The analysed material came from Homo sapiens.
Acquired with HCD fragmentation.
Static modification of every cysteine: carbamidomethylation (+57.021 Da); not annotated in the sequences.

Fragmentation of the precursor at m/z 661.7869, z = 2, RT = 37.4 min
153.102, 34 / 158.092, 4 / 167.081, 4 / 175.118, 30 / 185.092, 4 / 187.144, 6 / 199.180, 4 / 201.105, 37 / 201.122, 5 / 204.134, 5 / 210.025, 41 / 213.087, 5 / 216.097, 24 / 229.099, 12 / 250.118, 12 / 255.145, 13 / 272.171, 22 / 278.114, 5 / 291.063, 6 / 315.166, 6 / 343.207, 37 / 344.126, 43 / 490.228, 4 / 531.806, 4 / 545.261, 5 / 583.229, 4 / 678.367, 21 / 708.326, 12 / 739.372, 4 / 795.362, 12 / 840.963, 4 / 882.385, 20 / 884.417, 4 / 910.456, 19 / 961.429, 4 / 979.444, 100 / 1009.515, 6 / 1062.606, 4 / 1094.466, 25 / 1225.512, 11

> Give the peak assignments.
ion	m/z
y1-NH3	158.092
PS-H2O internal	167.081
y1	175.118
PS internal	185.092
a2	201.105
DP internal	213.087
b2	229.099
y2-NH3	255.145
y2	272.171
y3	343.207
b3	344.126
y9^2+	490.228
y5	545.261
y6	708.326
y7	795.362
y8	882.385
y9-H2O	961.429
y9	979.444
y10	1094.466
y11	1225.512

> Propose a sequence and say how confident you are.
  PMDPSSYSDAPR | 99%